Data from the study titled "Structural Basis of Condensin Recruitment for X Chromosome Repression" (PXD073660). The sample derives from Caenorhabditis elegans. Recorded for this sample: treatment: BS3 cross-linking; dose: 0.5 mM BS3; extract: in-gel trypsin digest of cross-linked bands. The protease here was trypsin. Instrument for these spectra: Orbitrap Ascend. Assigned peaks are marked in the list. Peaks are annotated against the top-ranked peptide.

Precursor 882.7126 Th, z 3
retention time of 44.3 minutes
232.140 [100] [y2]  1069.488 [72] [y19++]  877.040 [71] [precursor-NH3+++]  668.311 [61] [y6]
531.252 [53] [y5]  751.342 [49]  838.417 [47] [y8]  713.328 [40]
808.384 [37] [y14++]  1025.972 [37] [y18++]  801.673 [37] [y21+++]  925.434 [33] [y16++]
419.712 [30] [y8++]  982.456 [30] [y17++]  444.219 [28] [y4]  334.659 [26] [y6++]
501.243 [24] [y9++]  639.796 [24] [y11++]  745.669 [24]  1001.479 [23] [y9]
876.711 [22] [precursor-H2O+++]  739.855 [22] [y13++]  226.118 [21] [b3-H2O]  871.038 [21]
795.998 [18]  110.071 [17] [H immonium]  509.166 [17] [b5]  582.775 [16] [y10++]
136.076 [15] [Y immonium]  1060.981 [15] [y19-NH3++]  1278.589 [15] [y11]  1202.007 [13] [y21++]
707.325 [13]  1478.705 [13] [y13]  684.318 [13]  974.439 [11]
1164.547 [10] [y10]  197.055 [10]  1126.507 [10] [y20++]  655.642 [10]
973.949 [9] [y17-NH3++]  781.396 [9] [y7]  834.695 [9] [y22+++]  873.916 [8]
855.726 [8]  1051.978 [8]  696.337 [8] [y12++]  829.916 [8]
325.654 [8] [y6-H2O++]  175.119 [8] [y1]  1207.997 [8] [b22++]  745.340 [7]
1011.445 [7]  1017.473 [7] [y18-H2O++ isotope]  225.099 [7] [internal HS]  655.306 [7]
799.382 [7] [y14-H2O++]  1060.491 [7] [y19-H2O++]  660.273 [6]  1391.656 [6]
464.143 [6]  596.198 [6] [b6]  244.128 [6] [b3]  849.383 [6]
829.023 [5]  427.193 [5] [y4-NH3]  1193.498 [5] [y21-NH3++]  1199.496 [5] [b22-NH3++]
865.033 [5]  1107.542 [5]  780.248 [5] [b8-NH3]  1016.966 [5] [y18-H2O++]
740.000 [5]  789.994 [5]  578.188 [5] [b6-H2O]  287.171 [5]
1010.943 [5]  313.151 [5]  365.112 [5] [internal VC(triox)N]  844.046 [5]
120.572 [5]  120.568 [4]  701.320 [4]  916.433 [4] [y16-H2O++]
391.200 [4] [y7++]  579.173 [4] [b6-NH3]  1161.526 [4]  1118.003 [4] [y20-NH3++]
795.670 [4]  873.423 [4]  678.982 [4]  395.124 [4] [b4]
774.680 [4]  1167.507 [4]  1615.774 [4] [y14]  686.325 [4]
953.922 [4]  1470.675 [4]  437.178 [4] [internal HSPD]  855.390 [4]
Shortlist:
- GSVC(triox)NSSNSFHSLNYYGIHSPDGR, 90%
Calculated monoisotopic mass: 2645.1201 Da | Error: -1.6 ppm | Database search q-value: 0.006 | Protein: Condensin complex subunit dpy-26 (dpy-26, G5EGE9) | Position in protein: 274-297 | Taxon: Caenorhabditis elegans | Neutral mass: 2645.116 Da | Order not shown by the fragments: G1-S2, S9-F10, P21-D22